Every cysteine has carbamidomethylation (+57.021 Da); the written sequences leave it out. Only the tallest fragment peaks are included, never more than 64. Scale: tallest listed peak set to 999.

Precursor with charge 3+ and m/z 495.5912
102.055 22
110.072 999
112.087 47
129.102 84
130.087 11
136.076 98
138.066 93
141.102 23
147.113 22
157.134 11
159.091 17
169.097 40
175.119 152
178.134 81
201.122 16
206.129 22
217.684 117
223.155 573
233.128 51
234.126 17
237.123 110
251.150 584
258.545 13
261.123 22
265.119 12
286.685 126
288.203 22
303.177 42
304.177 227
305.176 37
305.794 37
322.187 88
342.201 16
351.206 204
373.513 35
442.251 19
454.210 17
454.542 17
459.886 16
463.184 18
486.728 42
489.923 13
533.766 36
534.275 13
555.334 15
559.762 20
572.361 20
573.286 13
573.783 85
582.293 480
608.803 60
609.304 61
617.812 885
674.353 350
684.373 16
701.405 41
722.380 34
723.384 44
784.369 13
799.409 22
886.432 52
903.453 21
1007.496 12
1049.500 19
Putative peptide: HLAPYSDELRQR (secure)
PTMs: none
Calculated mass: 1483.7532 Da
Precursor mass error: -0.9 ppm
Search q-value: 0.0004
From protein: Apolipoprotein A-I (APOA1, P02647)
Protein's organism: Homo sapiens
Neutral mass: 1483.752 Da
Specificity: one end was not made by the enzyme
Annotation: imm(E) (102.055), imm(H) (110.072), imm(R-NH3) (112.087), imm(Y) (136.076), AP-CO internal (141.102), AP internal (169.097), y1 (175.119), a2 (223.155), PY-CO internal (233.128), b2 (251.150), PY internal (261.123), y4++ (286.685), y2 (303.177), b3-H2O (304.177), b3 (322.187), y5-H2O++ (342.201), y5++ (351.206), y3-NH3 (442.251), PYSD internal (463.184), y8++ (533.766), y4-NH3 (555.334), y4 (572.361), y9-H2O++ (573.286), y9-NH3++ (573.783), y10-H2O++ (608.803), y10-NH3++ (609.304), y10++ (617.812), y11++ (674.353), y5-NH3 (684.373), y5 (701.405), b7 (784.369), y6-NH3 (799.409), y7-NH3 (886.432), y8-NH3 (1049.500)

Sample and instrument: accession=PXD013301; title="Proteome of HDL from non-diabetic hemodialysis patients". Taxon: Homo sapiens. Sample conditions: material: HDL from plasma; clinical group: healthy control (potential kidney donor). Protein digestion was performed with trypsin. Source instrument: Q Exactive.